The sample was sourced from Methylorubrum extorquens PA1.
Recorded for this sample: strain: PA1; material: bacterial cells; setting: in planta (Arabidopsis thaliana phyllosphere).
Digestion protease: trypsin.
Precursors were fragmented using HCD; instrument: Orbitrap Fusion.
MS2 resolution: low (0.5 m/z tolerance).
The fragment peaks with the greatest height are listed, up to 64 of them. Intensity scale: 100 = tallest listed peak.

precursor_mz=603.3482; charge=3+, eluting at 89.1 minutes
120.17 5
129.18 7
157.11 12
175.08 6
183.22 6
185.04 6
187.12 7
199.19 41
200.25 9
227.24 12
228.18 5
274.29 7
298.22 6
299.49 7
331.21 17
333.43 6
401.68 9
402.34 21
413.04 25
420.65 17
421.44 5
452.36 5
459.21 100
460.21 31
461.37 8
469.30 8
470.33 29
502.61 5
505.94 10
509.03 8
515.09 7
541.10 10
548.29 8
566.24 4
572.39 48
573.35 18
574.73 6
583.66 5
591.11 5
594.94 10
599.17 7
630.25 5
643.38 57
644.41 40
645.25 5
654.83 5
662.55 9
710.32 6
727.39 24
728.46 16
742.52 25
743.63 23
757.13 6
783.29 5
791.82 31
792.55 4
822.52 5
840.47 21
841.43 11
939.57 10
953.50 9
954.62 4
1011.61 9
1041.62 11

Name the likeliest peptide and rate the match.
LIPLSDGAGEIVALGAGVR (confidence 99%)

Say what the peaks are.
- 175.08: y1
- 274.29: y2
- 331.21: y3
- 402.34: y4
- 459.21: y5
- 572.39: y6
- 643.38: y7
- 742.52: y8
- 1041.62: y11
- 791.82: y17^2+
- 227.24: b2
- 413.04: b9^2+
- 953.50: b10
- 157.11: y1-18
- 199.19: a2
- 548.29: y12-17^2+ or y12-18^2+
- 460.21: y5 iso1
- 573.35: y6 iso1
- 954.62: b10 iso1

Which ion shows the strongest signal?
m/z 459.21 represents y5, namely the last 5 residues (GAGVR), charge 1+.

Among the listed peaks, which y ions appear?
y1, y2, y3, y4, y5, y6, y7, y8, y11 and y17.